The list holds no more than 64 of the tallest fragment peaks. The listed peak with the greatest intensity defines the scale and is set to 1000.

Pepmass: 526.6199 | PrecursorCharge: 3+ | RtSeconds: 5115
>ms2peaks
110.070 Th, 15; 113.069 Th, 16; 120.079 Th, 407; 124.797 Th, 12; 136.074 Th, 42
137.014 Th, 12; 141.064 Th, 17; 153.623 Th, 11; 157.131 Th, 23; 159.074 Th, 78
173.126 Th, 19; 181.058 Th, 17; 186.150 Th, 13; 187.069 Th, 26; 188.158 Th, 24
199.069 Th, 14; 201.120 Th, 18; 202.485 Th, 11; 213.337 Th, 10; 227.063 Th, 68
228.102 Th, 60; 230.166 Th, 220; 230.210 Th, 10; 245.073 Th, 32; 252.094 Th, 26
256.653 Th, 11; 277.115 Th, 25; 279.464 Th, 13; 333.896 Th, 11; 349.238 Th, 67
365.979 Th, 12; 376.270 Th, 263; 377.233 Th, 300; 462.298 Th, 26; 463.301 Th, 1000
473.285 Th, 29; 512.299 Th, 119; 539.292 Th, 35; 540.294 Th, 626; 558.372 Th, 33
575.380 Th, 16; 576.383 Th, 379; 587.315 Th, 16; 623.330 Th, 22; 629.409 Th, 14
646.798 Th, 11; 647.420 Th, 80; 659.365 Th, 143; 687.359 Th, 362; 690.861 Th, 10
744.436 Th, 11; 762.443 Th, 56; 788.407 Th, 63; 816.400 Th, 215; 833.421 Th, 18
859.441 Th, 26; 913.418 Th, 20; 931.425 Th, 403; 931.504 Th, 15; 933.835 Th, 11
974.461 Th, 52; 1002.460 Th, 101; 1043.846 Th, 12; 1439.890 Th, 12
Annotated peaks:
y1 376.27
y2 463.30
y3 576.38
y4 647.42
y5 762.44
b1 377.23
b2 540.29
b3 687.36
b4 816.40
b5 931.43
b6 1002.46
y3-H2O 558.37
y4-H2O 629.41
y5-H2O 744.44
b5-H2O 913.42
a1 349.24
a2 512.30
a3 659.37
a4 788.41
a6 974.46
int. N(+0.98)A-CO 159.07
int. LS-CO 173.13
int. N(+0.98)A 187.07
int. LS 201.12
int. EN(+0.98)-H2O 227.06
int. EN(+0.98) 245.07
int. FE 277.12
immonium F 120.08
immonium Y 136.07
whole tag 230.17
Suggested sequence: (+229.16)-FYFEN(+0.98)ALSK(+229.16)
ID confidence: 0.99
Formula: C70[13C]8H114N12[15N]2O20 | Explained intensity: 90% | Bond coverage: 8 of 8 | Source protein: Calcium/calmodulin-dependent protein kinase type II subunit delta (Camk2d, Q6PHZ2) | Residues: 397-405 | Neutral mass: 1576.838 Da

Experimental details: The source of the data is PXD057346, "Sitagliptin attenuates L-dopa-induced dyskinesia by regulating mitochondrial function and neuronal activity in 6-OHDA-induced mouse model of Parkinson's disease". In terms of species, the sample is from Mus musculus. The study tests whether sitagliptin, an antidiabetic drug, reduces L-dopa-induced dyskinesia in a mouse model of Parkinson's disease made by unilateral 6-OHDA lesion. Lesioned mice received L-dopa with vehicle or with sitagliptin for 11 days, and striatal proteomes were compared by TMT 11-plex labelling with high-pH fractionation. Conditions of this sample: run type: fraction series; material: striatum; mixed conditions: vehicle + L-dopa and sitagliptin + L-dopa; fraction: fraction 09. Digest: trypsin. Acquired on Orbitrap Exploris 240 with HCD.